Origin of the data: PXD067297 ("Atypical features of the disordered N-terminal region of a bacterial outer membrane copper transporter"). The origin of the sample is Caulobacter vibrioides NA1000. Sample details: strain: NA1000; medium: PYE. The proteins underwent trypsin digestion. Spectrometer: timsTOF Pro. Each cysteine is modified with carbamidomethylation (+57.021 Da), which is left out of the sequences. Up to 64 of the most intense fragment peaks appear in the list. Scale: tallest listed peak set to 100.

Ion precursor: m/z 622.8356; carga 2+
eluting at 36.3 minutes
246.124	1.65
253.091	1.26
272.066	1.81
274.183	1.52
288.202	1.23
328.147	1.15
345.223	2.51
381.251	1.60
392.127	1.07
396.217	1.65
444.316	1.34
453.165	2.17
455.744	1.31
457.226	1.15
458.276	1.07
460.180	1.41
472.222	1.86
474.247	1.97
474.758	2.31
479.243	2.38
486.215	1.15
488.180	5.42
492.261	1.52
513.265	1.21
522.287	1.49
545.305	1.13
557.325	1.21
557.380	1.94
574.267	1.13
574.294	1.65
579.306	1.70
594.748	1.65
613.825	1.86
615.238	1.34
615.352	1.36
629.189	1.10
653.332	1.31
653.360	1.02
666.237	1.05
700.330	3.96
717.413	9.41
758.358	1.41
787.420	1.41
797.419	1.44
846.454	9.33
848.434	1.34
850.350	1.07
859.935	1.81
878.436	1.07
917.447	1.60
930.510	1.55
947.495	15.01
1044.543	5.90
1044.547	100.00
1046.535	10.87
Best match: SIPTQ(deam)CLVGLR [almost certain, 99%]
Molecular formula: C53H93N15O17S; Theoretical neutral mass: 1243.6595 Da; Cleavages seen: 7 of 10; Protein: Acetylornithine aminotransferase 2 (argD2, Q9A652); Protein's organism: Caulobacter vibrioides; Measured neutral mass: 1243.657 Da; Stretches of unproven order: S1-I2, L7-V8, L10-R11
Interpreted peaks: y(2) (288.202), internal-PTQ(deam) (328.147), y(3) (345.223), y(8)²⁺ (474.247), internal-PTQ(deam)C (488.180), y(5) (557.380), precursor-H2O²⁺ (613.825), internal-PTQ(deam)CLV (700.330), y(6) (717.413), y(7) (846.454), y(8) (947.495), y(9) (1044.547)